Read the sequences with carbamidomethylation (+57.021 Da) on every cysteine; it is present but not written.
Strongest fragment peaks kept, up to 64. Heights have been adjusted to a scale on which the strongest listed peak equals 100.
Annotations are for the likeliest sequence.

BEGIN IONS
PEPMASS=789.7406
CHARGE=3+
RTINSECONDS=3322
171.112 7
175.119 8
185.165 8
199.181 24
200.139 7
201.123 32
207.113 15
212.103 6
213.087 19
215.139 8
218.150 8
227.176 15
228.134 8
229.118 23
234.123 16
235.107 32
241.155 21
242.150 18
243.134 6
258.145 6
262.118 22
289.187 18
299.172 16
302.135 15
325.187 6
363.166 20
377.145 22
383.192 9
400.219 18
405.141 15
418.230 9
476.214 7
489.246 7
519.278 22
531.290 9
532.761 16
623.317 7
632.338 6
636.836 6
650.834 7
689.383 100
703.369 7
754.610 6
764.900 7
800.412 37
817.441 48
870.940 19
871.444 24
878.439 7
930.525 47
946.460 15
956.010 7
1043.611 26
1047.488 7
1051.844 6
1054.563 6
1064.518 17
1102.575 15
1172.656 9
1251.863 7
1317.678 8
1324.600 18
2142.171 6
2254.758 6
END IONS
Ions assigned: IG internal 171.112, II-CO internal 199.181, y2-H2O 200.139, y2-NH3 201.123, a2 207.113, IT internal 215.139, y2 218.150, II internal 227.176, FN-CO internal 234.123, b2 235.107, IQ internal 242.150, EI internal 243.134, FN internal 262.118, y3 289.187, IQG internal 299.172, TEA internal 302.135, y4-H2O 400.219, y4 418.230, y5 519.278, b6 623.317, y7 689.383, y8-NH3 800.412, y8 817.441, y9 930.525, y10 1043.611, b10-NH3 1047.488, b10 1064.518, y21++ 1102.575, y11 1172.656, b12 1324.600
Proposed peptide: YAIGAFNVNNMEIIQGITEAAK - 99%
Molecular formula: C105H167N27O33S
Theoretical neutral mass: 2366.1940 Da
Precursor mass error: +2.5 ppm
Bond coverage: 13 of 21
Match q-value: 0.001
Measured neutral mass: 2366.200 Da

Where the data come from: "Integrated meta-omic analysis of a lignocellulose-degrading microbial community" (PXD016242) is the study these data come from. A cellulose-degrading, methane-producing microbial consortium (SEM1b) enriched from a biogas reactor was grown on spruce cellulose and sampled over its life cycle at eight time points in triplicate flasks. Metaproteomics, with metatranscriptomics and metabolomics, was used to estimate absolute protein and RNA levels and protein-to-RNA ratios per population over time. Experimental condition: organism: SEM1b microbial consortium (Ruminiclostridium thermocellum, Coprothermobacter proteolyticus, Methanothermobacter thermautotrophicus and others); material: cells from culture; medium: spruce cellulose medium; time: 13 h. Digested with trypsin. The instrument in this experiment was Q Exactive; ions were fragmented by HCD.